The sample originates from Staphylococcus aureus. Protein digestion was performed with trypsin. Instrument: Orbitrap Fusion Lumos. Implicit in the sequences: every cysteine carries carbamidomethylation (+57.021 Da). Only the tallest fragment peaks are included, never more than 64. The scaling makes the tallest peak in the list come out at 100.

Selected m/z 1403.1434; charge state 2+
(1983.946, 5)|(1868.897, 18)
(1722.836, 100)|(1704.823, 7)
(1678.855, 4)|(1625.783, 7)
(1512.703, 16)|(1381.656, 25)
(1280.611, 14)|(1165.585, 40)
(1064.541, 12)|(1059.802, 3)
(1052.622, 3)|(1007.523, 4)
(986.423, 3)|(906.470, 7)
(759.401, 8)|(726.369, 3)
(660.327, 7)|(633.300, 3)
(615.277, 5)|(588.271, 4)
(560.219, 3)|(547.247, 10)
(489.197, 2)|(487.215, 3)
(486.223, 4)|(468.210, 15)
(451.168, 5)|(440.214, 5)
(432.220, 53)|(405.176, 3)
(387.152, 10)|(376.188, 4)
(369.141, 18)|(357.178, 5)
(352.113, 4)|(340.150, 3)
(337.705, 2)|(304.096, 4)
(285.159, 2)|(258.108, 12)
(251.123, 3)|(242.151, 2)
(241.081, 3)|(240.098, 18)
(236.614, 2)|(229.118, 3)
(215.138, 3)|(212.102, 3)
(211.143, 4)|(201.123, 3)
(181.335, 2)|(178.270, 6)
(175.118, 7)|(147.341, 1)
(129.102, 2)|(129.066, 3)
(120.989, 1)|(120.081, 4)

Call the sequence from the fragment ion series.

The precursor at m/z 1403.1434 with charge 2+ has a neutral mass of 2804.272 Da.

In the y series, reading runs from the C-terminus and begins at water plus a proton (19.018):
y1 175.118: +156.100 = R
y ion 432.220: +257.102 = tentatively A + W, or C(+57.02) + P, or E + Q, order unknown
y ion 547.247: +115.027 = tentatively D
y ion 660.327: +113.080 = L/I
y ion 759.401: +99.074 = V
y ion 906.470: +147.069 = F
y ion 1007.523: +101.053 = T
y ion 1064.541: +57.018 = G
y ion 1165.585: +101.044 = T
y ion 1280.611: +115.026 = D
y ion 1381.656: +101.045 = T
y ion 1512.703: +131.047 = M
y ion 1625.783: +113.080 = L/I
y ion 1722.836: +97.053 = P
Difference between MH+ and the last y ion: 1082.44 = a stretch that the mass alone does not identify

b-ion series, N-terminus onward, starting at 1.007 (a proton):
b2 258.108: +257.101 = tentatively A + W, or C(+57.02) + P, or E + Q, order unknown
b3 387.152: +129.044 = E
b4 486.223: +99.071 = V

Joining the ladders at b 486.223 and y 1722.836: 597.23 = a stretch that the mass alone does not identify

That gives [257.101]EV[597.23]PLMTDTGTFVL[115.027][257.102]R; these steps do not settle the rest. Mass does not tell L from I, so L stands for either.

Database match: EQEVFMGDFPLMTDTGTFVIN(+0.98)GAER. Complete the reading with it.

257.101 Da is EQ, whose residues add up to 257.101.
597.23 Da is FMGDF, whose residues add up to 597.226.
115.027 Da is N(+0.98), whose residues add up to 115.027.
257.102 Da is GAE, whose residues add up to 257.101.
The whole peptide comes to 2804.267 Da, against 2804.272 measured.

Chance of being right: 99%
Annotated peaks: 120.081 is immonium F | 129.066 is int. GA | 175.118 is y1 | 201.123 is int. EV-CO | 211.143 is int. PL | 229.118 is int. EV | 240.098 is b2-H2O | 241.081 is b2-NH3 | 258.108 is b2 | 304.096 is int. MGD | 357.178 is int. QEV | 369.141 is b3-H2O | 376.188 is int. EVF | 387.152 is b3 | 432.220 is y4 | 451.168 is int. FMGD | 468.210 is b4-H2O | 486.223 is b4 | 547.247 is y5 | 615.277 is b5-H2O | 660.327 is y6 | 759.401 is y7 | 906.470 is y8 | 1007.523 is y9 | 1064.541 is y10 | 1165.585 is y11 | 1280.611 is y12 | 1381.656 is y13 | 1512.703 is y14 | 1625.783 is y15 | 1704.823 is y16-H2O | 1722.836 is y16